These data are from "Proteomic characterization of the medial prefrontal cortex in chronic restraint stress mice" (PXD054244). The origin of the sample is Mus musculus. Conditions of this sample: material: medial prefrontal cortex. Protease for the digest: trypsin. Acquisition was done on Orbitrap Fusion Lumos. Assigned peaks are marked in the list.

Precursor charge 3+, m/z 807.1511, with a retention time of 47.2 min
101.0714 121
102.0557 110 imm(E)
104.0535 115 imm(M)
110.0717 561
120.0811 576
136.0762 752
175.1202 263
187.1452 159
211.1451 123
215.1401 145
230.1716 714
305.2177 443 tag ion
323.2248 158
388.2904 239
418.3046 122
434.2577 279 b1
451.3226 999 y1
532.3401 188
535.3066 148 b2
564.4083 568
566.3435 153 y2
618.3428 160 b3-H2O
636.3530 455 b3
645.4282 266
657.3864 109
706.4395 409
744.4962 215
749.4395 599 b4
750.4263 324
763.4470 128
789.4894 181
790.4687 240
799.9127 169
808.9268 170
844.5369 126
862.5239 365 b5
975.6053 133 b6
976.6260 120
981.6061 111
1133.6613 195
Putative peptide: [TMTpro]-ETTIIITVMDK[TMTpro]DK[TMTpro] (99%)
Modifications: a TMTpro tag on the N-terminus, a TMTpro tag on K11 and a TMTpro tag on K13
Theoretical neutral mass: 2418.4225 Da
Mass error: +3.7 ppm
Neutral mass: 2418.431 Da
Order taken from the database: T7-K11